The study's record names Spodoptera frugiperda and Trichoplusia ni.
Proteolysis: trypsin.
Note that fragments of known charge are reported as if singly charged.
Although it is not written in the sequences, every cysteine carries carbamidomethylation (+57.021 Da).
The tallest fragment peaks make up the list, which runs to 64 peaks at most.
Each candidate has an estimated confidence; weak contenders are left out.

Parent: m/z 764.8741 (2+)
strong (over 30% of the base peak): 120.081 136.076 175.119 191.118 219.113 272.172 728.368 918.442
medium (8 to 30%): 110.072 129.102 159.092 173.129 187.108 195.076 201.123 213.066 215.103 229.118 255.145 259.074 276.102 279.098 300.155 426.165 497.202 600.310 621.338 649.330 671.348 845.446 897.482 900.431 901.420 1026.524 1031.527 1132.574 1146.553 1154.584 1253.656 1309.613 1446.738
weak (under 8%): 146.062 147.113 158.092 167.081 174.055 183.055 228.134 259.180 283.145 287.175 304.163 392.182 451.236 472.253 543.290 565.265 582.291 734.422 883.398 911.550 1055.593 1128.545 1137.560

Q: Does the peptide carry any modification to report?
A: Yes, as follows: oxidation on M2.

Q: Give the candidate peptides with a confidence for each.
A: {"QM[+15.9949]VQEYLAVFER": "99%"}

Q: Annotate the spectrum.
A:
* 120.081 = immonium F
* 136.076 = immonium Y
* 158.092 = y1-NH3
* 175.119 = y1
* 259.074 = b2-NH3
* 276.102 = b2
* 304.163 = y2
* 451.236 = y3
* 621.338 = y5
* 734.422 = y6
* 897.482 = y7
* 1026.524 = y8
* 1137.560 = y9-NH3
* 1154.584 = y9
* 1253.656 = y10